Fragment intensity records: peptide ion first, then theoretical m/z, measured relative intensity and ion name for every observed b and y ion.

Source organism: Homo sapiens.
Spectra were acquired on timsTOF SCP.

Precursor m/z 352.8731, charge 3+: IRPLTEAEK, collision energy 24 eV
* m/z: 347.1925 | abundance: 94 | label: y3
* m/z: 472.2640 | abundance: 71 | label: y8++
* m/z: 476.2351 | abundance: 39 | label: y4
* m/z: 480.3293 | abundance: 100 | label: b4
* m/z: 577.2828 | abundance: 41 | label: y5
* m/z: 581.3770 | abundance: 50 | label: b5
* m/z: 690.3668 | abundance: 31 | label: y6
* m/z: 787.4196 | abundance: 37 | label: y7

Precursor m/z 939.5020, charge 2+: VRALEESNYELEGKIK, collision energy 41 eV
* m/z: 445.3133 | abundance: 100 | label: y4
* m/z: 569.3406 | abundance: 89 | label: b5
* m/z: 574.3559 | abundance: 76 | label: y5
* m/z: 687.4399 | abundance: 87 | label: y6
* m/z: 1062.5215 | abundance: 31 | label: b9
* m/z: 1304.6481 | abundance: 65 | label: b11

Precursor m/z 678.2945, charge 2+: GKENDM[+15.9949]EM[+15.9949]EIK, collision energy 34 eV
* m/z: 315.1663 | abundance: 78 | label: b3
* m/z: 389.2395 | abundance: 51 | label: y3
* m/z: 544.2361 | abundance: 100 | label: b5
* m/z: 812.3528 | abundance: 93 | label: y6
* m/z: 820.3141 | abundance: 81 | label: b7
* m/z: 967.3495 | abundance: 29 | label: b8

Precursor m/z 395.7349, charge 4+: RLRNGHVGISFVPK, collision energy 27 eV
* m/z: 244.1656 | abundance: 31 | label: y2
* m/z: 299.1826 | abundance: 36 | label: b5++
* m/z: 343.2340 | abundance: 41 | label: y3
* m/z: 345.7129 | abundance: 30 | label: y6++
* m/z: 367.7121 | abundance: 100 | label: b6++
* m/z: 417.2463 | abundance: 46 | label: b7++
* m/z: 423.7578 | abundance: 56 | label: y8++
* m/z: 445.7570 | abundance: 72 | label: b8++
* m/z: 540.3365 | abundance: 18 | label: b4
* m/z: 545.8151 | abundance: 43 | label: b10++
* m/z: 577.3344 | abundance: 10 | label: y5
* m/z: 597.3580 | abundance: 16 | label: b5
* m/z: 619.3492 | abundance: 43 | label: b11++
* m/z: 734.4169 | abundance: 24 | label: b6
* m/z: 747.4399 | abundance: 21 | label: y7

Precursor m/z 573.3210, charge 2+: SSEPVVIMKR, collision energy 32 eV
* m/z: 303.2139 | abundance: 25 | label: y2
* m/z: 434.2544 | abundance: 50 | label: y3
* m/z: 500.2351 | abundance: 63 | label: b5
* m/z: 547.3384 | abundance: 59 | label: y4
* m/z: 599.3035 | abundance: 69 | label: b6
* m/z: 646.4069 | abundance: 100 | label: y5
* m/z: 712.3876 | abundance: 52 | label: b7
* m/z: 745.4753 | abundance: 30 | label: y6
* m/z: 842.5281 | abundance: 65 | label: y7
* m/z: 1058.6027 | abundance: 32 | label: y9

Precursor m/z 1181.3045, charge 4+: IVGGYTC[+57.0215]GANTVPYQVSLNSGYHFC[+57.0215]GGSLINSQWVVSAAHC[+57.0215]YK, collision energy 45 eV
* m/z: 468.2238 | abundance: 74 | label: y8++
* m/z: 470.2068 | abundance: 63 | label: y3
* m/z: 490.2660 | abundance: 64 | label: b5
* m/z: 517.7581 | abundance: 100 | label: y9++
* m/z: 591.3137 | abundance: 27 | label: b6
* m/z: 607.2657 | abundance: 57 | label: y4
* m/z: 751.3444 | abundance: 25 | label: b7
* m/z: 808.3658 | abundance: 13 | label: b8
* m/z: 836.3719 | abundance: 8 | label: y7
* m/z: 879.4029 | abundance: 61 | label: b9
* m/z: 935.4404 | abundance: 85 | label: y8
* m/z: 993.4459 | abundance: 28 | label: b10
* m/z: 1034.5088 | abundance: 17 | label: y9
* m/z: 1094.4935 | abundance: 20 | label: b11
* m/z: 1193.5619 | abundance: 32 | label: b12

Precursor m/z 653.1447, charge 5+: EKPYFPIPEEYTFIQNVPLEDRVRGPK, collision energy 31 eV
* m/z: 355.1976 | abundance: 40 | label: b3
* m/z: 381.6947 | abundance: 56 | label: b6++
* m/z: 583.8356 | abundance: 78 | label: y10++
* m/z: 633.3699 | abundance: 65 | label: y11++
* m/z: 665.3293 | abundance: 64 | label: b5
* m/z: 690.3913 | abundance: 100 | label: y12++
* m/z: 712.4576 | abundance: 61 | label: y6
* m/z: 754.4206 | abundance: 53 | label: y13++
* m/z: 810.9626 | abundance: 70 | label: y14++
* m/z: 875.4662 | abundance: 13 | label: b7
* m/z: 884.4968 | abundance: 49 | label: y15++
* m/z: 1081.0736 | abundance: 55 | label: y18++

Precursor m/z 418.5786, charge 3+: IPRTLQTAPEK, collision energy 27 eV
* m/z: 276.1554 | abundance: 23 | label: y2
* m/z: 337.1794 | abundance: 59 | label: y6++
* m/z: 355.2214 | abundance: 33 | label: b6++
* m/z: 367.2452 | abundance: 28 | label: b3
* m/z: 373.2082 | abundance: 100 | label: y3
* m/z: 444.2453 | abundance: 40 | label: y4
* m/z: 468.2929 | abundance: 38 | label: b4
* m/z: 522.2958 | abundance: 30 | label: y9++
* m/z: 545.2930 | abundance: 33 | label: y5
* m/z: 570.8222 | abundance: 59 | label: y10++
* m/z: 581.3770 | abundance: 35 | label: b5
* m/z: 673.3516 | abundance: 30 | label: y6
* m/z: 709.4355 | abundance: 28 | label: b6
* m/z: 786.4356 | abundance: 35 | label: y7
* m/z: 810.4832 | abundance: 51 | label: b7
* m/z: 887.4833 | abundance: 13 | label: y8

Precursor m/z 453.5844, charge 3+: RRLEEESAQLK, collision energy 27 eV
* m/z: 260.1969 | abundance: 31 | label: y2
* m/z: 278.1717 | abundance: 39 | label: b4++
* m/z: 450.7303 | abundance: 28 | label: b7++
* m/z: 486.2489 | abundance: 33 | label: b8++
* m/z: 546.3246 | abundance: 22 | label: y5
* m/z: 550.2782 | abundance: 100 | label: b9++
* m/z: 606.8202 | abundance: 20 | label: b10++
* m/z: 675.3672 | abundance: 27 | label: y6
* m/z: 804.4098 | abundance: 23 | label: y7
* m/z: 1099.5491 | abundance: 3 | label: b9